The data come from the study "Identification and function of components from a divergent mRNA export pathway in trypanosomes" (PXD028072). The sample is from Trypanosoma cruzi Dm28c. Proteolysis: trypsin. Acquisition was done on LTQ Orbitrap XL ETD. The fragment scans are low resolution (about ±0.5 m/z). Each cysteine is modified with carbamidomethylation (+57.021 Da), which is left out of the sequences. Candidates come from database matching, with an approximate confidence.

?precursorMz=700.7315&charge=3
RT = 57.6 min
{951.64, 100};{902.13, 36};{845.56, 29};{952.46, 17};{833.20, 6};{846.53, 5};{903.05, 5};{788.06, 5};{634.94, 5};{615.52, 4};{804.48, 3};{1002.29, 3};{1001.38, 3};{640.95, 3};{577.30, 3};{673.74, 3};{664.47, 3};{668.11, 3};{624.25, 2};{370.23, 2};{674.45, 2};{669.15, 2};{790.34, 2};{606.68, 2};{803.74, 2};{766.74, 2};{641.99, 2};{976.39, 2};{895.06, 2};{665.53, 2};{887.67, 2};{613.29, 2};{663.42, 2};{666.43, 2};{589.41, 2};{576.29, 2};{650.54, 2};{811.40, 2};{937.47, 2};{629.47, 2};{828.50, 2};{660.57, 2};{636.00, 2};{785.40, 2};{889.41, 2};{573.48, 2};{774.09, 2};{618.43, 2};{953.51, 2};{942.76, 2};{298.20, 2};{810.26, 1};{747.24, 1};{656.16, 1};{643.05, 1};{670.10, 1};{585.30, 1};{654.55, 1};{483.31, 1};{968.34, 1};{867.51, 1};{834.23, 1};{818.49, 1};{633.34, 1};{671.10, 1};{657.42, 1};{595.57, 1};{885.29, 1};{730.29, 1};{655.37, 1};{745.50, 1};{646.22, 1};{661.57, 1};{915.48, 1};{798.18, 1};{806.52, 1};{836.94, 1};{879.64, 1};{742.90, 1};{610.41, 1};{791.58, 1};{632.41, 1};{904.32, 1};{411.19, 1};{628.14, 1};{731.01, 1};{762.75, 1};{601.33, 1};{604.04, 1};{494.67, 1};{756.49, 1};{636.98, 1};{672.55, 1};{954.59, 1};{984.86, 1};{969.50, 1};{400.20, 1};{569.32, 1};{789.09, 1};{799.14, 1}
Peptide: VVVIDDIVTTGGTKLEAIEK
Confidence: 0.99
Lower-ranked matches: none close
Formula: C93H162N22O32 | Theoretical neutral mass: 2099.1726 Da | Error: +0.1 ppm | Intensity explained: 48% | Bond coverage: 5 of 19 | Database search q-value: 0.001
Assigned peaks:
mz,ion
788.06,y15^2
845.56,y16^2
902.13,y17^2
951.64,y18^2
1001.38,y19^2